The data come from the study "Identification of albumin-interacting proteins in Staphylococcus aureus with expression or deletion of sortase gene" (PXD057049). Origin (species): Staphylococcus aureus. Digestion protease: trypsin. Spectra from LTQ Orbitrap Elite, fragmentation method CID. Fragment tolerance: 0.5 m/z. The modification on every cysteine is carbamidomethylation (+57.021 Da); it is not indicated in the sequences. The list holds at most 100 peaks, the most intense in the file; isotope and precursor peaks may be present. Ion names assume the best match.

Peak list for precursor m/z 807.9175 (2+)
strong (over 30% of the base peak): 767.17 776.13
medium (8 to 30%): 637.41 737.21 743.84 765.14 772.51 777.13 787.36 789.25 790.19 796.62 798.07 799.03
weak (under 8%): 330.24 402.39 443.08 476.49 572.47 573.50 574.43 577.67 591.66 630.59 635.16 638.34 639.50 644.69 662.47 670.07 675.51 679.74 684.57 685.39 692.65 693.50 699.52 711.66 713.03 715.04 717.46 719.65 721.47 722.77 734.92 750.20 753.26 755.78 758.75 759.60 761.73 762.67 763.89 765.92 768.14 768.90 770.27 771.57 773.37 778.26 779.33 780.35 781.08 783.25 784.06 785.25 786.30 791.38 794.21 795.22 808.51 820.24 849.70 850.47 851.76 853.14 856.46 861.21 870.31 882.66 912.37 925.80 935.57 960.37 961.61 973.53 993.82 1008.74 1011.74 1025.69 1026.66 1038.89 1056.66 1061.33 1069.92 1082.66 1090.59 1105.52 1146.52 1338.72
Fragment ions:
m/z 637.41: y_5
m/z 765.14: y_6
m/z 1025.69: y_8
m/z 1338.72: y_11
m/z 743.84: y_12^2
m/z 850.47: b_7
m/z 443.08: b_4-H2O
m/z 685.39: b_6-H2O
m/z 960.37: b_8-H2O
m/z 799.03: p-H2O^2
m/z 1026.66: y_8 M+1
Putative IDs:
#1 EM[+15.9949]ALELFKPFVM[+15.9949]K	90%
Modified residues: oxidation on M2 and oxidation on M12
Calculated mass: 1613.8197 Da
Precursor mass error: +0.4 ppm
Bonds covered: 5 of 12
Precursor neutral mass: 1613.820 Da
Stretches of unproven order: A3-E5, L6-F7, P9-K13